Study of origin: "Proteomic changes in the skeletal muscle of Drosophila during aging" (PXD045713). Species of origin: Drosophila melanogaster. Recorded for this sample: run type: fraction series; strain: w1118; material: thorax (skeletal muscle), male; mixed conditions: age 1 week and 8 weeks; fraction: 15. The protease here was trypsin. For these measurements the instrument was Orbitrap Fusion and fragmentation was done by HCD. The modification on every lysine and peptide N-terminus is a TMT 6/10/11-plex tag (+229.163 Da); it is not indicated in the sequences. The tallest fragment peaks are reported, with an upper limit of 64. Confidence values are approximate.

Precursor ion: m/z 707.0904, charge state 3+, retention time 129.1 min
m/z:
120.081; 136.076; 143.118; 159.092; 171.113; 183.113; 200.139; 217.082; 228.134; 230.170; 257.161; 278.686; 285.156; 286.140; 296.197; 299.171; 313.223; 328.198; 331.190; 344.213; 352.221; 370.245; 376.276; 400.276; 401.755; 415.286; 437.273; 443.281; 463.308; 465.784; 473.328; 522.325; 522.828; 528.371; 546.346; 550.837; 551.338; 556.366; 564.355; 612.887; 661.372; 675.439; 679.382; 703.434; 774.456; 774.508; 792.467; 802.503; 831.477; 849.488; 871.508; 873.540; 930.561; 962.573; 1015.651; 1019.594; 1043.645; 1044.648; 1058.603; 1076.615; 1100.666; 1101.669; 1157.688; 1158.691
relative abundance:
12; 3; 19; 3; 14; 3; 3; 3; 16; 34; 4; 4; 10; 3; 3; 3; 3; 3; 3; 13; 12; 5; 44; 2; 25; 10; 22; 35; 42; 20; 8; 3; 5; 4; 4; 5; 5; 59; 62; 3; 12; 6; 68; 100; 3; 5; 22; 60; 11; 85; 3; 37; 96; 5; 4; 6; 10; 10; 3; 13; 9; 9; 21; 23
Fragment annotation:
376.276 → y1 +K
463.308 → y2 +S
564.355 → y3 +T
679.382 → y4 +D
792.467 → y5 +L
849.488 → y6 +G
962.573 → y7 +I
1019.594 → y8 +G
1076.615 → y9 +G
344.213 → b1 +N
443.281 → b2 +V
556.366 → b3 +I
703.434 → b4 +F
802.503 → b5 +V
873.540 → b6 +A
930.561 → b7 +G
1043.645 → b8 +L
1100.666 → b9 +G
1157.688 → b10 +G
546.346 → y3-H2O
661.372 → y4-H2O
331.190 → y4-H2O(2+)
774.456 → y5-H2O
831.477 → y6-H2O
1058.603 → y9-H2O
415.286 → a2
528.371 → a3
675.439 → a4
774.508 → a5
1015.651 → a8
143.118 → int(VA-CO)
171.113 → int(VA)
217.082 → int(DT)
228.134 → int(VAG)
285.156 → int(GLGG)
286.140 → int(GLD)
299.171 → int(AGLG)
120.081 → imm(F)
230.170 → tag ion
1044.648 → b8+i
1101.669 → b9+i
1158.691 → b10+i
Hits: {"NVIFVAGLGGIGLDTSK": 0.99}
Modifications: only the fixed ones
Mass error: +1.9 ppm
Explained intensity: 87%
Backbone bonds with an ion: 16 of 16
Stretches of unproven order: none